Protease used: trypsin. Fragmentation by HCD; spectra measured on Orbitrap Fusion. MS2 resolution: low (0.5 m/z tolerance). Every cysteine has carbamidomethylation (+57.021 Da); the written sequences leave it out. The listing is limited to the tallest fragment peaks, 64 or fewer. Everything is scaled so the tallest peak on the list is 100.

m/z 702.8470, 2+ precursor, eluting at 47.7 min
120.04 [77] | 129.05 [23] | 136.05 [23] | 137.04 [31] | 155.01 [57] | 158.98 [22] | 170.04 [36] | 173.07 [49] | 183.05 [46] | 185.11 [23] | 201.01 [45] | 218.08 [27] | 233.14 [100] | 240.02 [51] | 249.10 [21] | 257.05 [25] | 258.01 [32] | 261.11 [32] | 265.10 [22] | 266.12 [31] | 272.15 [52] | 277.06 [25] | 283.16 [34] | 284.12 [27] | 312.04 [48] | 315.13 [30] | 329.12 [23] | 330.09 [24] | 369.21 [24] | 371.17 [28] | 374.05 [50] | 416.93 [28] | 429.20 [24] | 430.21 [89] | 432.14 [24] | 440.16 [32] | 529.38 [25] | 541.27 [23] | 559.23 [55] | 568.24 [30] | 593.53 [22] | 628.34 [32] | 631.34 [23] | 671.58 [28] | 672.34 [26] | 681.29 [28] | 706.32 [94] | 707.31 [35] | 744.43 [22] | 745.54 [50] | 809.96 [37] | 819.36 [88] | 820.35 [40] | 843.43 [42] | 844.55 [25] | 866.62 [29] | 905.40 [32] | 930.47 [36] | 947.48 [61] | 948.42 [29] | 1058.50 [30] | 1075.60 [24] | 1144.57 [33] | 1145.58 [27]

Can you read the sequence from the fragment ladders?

The precursor has m/z 702.8470 and charge 2+, which gives a neutral mass of 1403.679 Da.

For the y series, read from the C-terminus and start from water plus a proton (19.018):
y 155.01: +135.99 = an unresolved gap
y 283.16: +128.15 = K/Q
y 430.21: +147.05 = F
y 559.23: +129.02 = E
y 706.32: +147.09 = F
y 819.36: +113.04 = L/I
y 947.48: +128.12 = K/Q
y 1075.60: +128.12 = K/Q
Final y -> MH+: 329.09 = an unresolved gap

Start at 1.007 (a proton) and follow the b series from the N-terminus:
b2 201.01: +200.00 = a gap that may be A + E, or L/I + S, or T + V (this step gives no order)
b3 330.09: +129.08 = E

Putting the steps together: {200.00}E(K/Q)(K/Q)LFEF(K/Q){135.99}. This is not a full sequence. L = Leu or Ile.

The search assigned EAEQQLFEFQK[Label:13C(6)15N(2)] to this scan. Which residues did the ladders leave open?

200.00 Da is EA, whose residues add up to 200.080.
135.99 Da is K[Label:13C(6)15N(2)], whose residues add up to 136.109.
Calculated mass 1403.681 Da; observed 1403.679 Da.

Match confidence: near certain
What each peak is:
| m/z | ion |
|---|---|
| 155.01 | y1 +K[Label:13C(6)15N(2)] |
| 283.16 | y2 +Q |
| 430.21 | y3 +F |
| 559.23 | y4 +E |
| 706.32 | y5 +F |
| 819.36 | y6 +L |
| 947.48 | y7 +Q |
| 1075.60 | y8 +Q |
| 201.01 | b2 +EA |
| 330.09 | b3 +E |
| 137.04 | y1-H2O |
| 265.10 | y2-H2O |
| 541.27 | y4-H2O |
| 1058.50 | y8-NH3 |
| 529.38 | y8-H2O^2 |
| 183.05 | b2-H2O |
| 312.04 | b3-H2O |
| 440.16 | b4-H2O |
| 568.24 | b5-H2O |
| 681.29 | b6-H2O |
| 173.07 | a2 |
| 120.04 | immonium F |
| 707.31 | y5 iso1 |
| 820.35 | y6 iso1 |
| 948.42 | y7 iso1 |